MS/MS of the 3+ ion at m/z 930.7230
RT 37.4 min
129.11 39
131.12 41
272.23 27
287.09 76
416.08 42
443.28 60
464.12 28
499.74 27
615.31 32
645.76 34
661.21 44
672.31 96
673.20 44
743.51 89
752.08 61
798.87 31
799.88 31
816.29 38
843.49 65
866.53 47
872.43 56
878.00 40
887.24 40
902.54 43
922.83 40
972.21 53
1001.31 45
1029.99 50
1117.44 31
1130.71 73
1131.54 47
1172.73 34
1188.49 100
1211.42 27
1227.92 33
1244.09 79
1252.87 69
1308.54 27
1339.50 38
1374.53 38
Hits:
* SAQEDSDDNNVLKEEDEEAGGDGNPR: 0.99
Calculated mass: 2789.1496 Da; Mass error: -0.9 ppm; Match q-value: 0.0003; Source protein: Solute carrier family 12 member 7 isoform X3 (slc12a7b, A0A8N7TBP4); Residues: 16-41; Taxon: Danio rerio; Observed mass: 2789.147 Da; Stretches of unproven order: S1-A2, S6-D8, N9-L12, E14-D16, E18-A19, G23-N24
Peaks accounted for: {"131.12": "a2", "272.23": "y2", "287.09": "b3", "416.08": "b4", "443.28": "y4", "615.31": "y6", "672.31": "y7", "673.20": "y7 13C", "752.08": "y14++", "872.43": "y9", "878.00": "y24+++", "972.21": "y18++", "1001.31": "y10", "1117.44": "b21++", "1130.71": "y21++", "1188.49": "y22++", "1252.87": "y23++", "1308.54": "b25++", "1374.53": "y13"}

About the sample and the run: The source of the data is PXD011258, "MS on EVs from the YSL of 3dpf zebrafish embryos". Derived from Danio rerio. Recorded for this sample: material: extracellular vesicles. The protease here was trypsin. The instrument in this experiment was LTQ Orbitrap; ions were fragmented by HCD. Expect fragment mass errors of up to 0.5 m/z.